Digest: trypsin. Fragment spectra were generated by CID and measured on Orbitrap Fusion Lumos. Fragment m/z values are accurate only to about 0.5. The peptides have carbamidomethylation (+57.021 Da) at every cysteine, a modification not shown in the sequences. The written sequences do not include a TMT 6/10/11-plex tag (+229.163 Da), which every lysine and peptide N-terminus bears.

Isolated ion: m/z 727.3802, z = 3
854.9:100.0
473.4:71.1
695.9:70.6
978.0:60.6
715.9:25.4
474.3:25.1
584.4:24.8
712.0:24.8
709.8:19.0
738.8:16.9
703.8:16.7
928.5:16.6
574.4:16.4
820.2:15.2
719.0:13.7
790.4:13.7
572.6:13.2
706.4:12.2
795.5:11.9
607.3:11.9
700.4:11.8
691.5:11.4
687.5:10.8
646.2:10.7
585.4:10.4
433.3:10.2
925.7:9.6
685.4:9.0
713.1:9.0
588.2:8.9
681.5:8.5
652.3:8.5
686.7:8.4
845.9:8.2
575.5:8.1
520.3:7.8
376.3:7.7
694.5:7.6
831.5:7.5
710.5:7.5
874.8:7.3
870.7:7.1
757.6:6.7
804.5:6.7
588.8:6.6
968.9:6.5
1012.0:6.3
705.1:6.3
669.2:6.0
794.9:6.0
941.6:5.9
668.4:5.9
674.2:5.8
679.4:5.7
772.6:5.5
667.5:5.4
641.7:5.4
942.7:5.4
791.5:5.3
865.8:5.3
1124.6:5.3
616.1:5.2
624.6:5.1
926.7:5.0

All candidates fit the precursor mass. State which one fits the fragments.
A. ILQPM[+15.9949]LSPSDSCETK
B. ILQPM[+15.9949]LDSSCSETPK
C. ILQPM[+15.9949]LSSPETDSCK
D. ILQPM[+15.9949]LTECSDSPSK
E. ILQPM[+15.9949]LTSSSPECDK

ILQPM[+15.9949]LDSSCSETPK, listed as B. Matched b and y fragment ions: 5 for A, 9 for B, 6 for C, 4 for D and 4 for E.

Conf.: 0.99
Annotation:
y1: 376.3
y2: 473.4
y2 M+1: 474.3
b8²⁺: 572.6
y3: 574.4
y3 M+1: 575.5
b3: 584.4
b3 M+1: 585.4
b9²⁺: 616.1
b4: 681.5
y4-H2O: 685.4
b10²⁺: 695.9
y5-H2O: 772.6
y5: 790.4
y5 M+1: 791.5
b13²⁺: 854.9
b6: 941.6
y8: 1124.6